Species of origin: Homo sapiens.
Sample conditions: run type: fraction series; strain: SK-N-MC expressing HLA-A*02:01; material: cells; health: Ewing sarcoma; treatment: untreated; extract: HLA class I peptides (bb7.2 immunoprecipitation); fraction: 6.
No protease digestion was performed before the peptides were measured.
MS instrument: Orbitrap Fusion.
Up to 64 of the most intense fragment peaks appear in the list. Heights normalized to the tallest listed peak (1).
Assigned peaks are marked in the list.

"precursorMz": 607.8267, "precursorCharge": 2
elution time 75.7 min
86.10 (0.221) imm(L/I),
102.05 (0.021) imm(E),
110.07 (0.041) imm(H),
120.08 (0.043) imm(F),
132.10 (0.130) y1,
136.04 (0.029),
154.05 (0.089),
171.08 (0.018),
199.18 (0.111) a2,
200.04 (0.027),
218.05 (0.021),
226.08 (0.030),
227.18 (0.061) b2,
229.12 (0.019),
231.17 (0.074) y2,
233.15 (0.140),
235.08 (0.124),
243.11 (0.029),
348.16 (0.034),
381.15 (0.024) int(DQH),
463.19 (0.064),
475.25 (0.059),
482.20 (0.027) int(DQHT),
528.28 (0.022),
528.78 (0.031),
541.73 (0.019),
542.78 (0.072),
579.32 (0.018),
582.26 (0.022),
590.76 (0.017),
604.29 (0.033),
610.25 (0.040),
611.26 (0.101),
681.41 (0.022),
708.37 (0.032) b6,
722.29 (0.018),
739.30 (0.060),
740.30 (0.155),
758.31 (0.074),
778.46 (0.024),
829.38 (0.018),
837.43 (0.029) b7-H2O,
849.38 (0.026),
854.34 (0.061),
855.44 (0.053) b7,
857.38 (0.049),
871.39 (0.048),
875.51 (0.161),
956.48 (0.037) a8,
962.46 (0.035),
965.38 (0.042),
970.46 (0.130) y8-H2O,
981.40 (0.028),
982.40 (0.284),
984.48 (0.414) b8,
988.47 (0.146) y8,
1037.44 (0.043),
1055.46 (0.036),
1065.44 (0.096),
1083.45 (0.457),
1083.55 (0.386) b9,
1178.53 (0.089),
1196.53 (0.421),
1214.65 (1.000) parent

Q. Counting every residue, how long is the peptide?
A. It has 10 residues.

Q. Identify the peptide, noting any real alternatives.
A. IIDQHTFEVL
Confidence: 99%
Likely interfering peptide: SM[Oxidation]LDFENQTL (2+), giving 233.15 -> y2, 235.08 -> b2, 348.16 -> b3, 463.19 -> b4, 475.25 -> y4, 604.29 -> y5, 610.25 -> b5, 739.30 -> b6, 981.40 -> b8